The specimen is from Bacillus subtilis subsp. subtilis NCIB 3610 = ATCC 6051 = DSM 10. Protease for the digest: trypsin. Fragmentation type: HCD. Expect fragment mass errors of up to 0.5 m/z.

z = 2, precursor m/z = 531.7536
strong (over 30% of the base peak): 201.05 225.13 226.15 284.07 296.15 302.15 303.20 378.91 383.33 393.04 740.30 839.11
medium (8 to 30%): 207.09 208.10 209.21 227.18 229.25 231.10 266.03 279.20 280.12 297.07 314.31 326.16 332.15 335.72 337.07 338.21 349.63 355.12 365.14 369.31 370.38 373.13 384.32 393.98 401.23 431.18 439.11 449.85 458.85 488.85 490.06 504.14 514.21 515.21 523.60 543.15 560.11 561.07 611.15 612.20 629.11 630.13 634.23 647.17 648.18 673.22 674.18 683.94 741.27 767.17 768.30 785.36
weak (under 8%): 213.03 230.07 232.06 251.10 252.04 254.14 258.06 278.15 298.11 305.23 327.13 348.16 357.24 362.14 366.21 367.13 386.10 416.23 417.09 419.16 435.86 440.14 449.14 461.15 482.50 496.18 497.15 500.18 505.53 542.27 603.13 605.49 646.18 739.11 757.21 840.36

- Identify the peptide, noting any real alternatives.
  SHAYTSHLF, 0.98

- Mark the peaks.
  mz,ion
207.09,b2-H2O
225.13,b2
278.15,b3-H2O
279.20,y2
296.15,b3
416.23,y3
542.27,b5-H2O
560.11,b5
647.17,b6

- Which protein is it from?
  Large ribosomal subunit protein bL35 (rpmI, P55874), residues 25 to 33.